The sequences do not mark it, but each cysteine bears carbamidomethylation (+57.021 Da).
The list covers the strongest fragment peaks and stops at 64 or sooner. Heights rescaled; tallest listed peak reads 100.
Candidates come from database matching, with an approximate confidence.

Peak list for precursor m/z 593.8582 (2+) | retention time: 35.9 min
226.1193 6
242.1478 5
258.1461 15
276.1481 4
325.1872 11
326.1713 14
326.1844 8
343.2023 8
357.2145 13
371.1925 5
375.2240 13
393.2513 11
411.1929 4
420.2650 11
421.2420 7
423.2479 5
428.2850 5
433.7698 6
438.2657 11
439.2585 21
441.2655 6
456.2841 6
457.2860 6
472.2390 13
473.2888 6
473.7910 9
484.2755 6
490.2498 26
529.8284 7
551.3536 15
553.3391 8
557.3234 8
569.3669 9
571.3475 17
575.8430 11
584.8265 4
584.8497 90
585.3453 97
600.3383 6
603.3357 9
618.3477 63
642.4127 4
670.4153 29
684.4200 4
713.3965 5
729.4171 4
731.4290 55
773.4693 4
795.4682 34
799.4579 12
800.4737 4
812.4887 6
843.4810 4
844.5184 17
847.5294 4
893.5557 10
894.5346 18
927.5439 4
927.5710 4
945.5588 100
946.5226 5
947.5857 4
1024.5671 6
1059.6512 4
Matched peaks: 618.3477 y5 | 731.4290 y6 | 844.5184 y7 | 945.5588 y8 | 473.2888 y8++ | 242.1478 b2 | 343.2023 b3 | 456.2841 b4 | 569.3669 b5 | 670.4153 b6 | 258.1461 y2-H2O | 600.3383 y5-H2O | 357.2145 y6-H2O++ | 927.5439 y8-H2O | 325.1872 b3-H2O | 326.1713 b3-NH3 | 438.2657 b4-H2O | 439.2585 b4-NH3 | 551.3536 b5-H2O | 893.5557 b8-H2O | 894.5346 b8-NH3 | 428.2850 a4 | 584.8497 precursor-H2O++ | 585.3453 precursor-NH3++ | 371.1925 internal QIE | 472.2390 internal TQIE
Candidate: IQTLLTQIEK
Assignment confidence: 0.90
Could also be: QITLLTQIEK (0.05)
The peaks leave doubt about the order of one residue pair.
Calculated monoisotopic mass: 1185.6969 Da
Precursor error: +4.2 ppm
Bond coverage: 5 of 9
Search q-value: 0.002
Neutral mass: 1185.702 Da
Order taken from the database: I1-Q2, Q7-K10

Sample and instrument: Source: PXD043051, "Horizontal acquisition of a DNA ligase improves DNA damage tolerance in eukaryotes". The analysed material came from Adineta vaga. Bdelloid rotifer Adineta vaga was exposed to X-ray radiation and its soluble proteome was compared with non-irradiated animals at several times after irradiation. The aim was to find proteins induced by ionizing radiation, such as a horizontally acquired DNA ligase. Sample conditions: material: whole animal soluble protein extract. Digestion enzyme: trypsin. The measurements were made on timsTOF Pro.